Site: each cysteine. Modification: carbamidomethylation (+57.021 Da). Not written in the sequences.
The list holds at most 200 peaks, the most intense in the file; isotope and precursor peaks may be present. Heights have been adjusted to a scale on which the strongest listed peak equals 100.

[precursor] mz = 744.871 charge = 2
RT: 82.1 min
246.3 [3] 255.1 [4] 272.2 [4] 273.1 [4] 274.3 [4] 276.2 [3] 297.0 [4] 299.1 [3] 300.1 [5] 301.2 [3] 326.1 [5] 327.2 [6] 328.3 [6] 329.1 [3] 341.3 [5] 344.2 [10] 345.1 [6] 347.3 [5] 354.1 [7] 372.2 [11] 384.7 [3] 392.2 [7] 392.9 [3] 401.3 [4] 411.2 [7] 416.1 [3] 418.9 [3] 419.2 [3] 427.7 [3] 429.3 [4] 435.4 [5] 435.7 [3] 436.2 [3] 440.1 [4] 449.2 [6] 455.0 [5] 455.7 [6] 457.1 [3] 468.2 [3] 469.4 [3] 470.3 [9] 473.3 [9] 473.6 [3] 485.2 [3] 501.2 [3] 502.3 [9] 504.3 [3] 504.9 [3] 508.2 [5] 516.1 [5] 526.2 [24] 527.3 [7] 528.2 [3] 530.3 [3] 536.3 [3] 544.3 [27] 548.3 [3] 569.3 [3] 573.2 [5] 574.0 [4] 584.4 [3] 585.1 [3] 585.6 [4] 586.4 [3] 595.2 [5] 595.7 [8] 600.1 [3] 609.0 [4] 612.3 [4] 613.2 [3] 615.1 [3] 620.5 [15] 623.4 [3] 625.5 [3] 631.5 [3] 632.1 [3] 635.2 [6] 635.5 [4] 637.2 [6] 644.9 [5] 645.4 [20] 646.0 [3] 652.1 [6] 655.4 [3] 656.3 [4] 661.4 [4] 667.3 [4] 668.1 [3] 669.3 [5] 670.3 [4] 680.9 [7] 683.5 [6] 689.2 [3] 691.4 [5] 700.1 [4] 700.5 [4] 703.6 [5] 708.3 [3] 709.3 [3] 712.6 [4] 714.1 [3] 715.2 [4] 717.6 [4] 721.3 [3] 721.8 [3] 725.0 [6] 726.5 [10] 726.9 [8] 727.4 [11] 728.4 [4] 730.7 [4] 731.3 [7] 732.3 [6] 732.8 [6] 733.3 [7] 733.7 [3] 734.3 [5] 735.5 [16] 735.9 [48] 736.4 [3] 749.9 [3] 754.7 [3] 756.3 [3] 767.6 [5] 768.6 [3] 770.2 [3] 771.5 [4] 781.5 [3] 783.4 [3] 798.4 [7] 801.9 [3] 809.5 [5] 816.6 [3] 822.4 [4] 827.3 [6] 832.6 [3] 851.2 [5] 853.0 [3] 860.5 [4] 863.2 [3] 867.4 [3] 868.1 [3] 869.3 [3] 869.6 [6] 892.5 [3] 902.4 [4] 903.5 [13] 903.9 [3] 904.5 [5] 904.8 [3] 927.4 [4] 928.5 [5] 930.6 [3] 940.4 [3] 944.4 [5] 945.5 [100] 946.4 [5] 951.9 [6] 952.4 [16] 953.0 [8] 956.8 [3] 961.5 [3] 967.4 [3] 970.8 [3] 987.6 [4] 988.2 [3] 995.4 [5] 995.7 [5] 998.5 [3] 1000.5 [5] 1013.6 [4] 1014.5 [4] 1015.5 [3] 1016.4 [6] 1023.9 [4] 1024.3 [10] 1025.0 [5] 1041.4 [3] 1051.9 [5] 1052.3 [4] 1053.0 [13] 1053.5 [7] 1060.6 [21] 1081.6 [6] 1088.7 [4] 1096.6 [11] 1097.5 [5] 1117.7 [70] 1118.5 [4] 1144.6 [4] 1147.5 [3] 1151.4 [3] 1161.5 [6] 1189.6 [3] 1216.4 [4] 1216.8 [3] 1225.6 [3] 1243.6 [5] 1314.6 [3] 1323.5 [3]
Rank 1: AGSGVGDPDLFQVAR (confident)
Mods: none
Elemental formula: C64H101N19O22
Calculated monoisotopic mass: 1487.7369 Da
Share of listed intensity explained: 33%
Backbone bonds with an ion: 7 of 14
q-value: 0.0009
Protein's organism: Prymnesium parvum
Peptide ends: one end was not made by the enzyme
Identified fragments: 246.3 [y(2) +AR], 620.5 [y(5) +FQV], 945.5 [y(8) +PDL], 1060.6 [y(9) +D], 1117.7 [y(10) +G], 273.1 [b(4)], 372.2 [b(5) +V], 429.3 [b(6) +G], 544.3 [b(7) +D], 1144.6 [b(12)], 1243.6 [b(13) +V], 255.1 [b(4)-H2O], 411.2 [b(6)-H2O], 526.2 [b(7)-H2O], 623.4 [b(8)-H2O], 998.5 [b(11)-H2O], 1225.6 [b(13)-H2O], 344.2 [a(5)], 473.3 [y(4) or y(8)++], 735.9 [p-H2O++], 527.3 [b(7)-H2O 13C], 946.4 [y(8) 13C], 1118.5 [y(10) 13C]

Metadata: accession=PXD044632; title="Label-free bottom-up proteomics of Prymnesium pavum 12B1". Taxon: Prymnesium parvum. The sample: strain: 12B1; material: lyophilized cell pellet; extract: tryptic peptides (urea/SDS lysate). The proteins had been digested by trypsin. Acquired on Orbitrap Fusion with CID. Fragment tolerance: 0.5 m/z.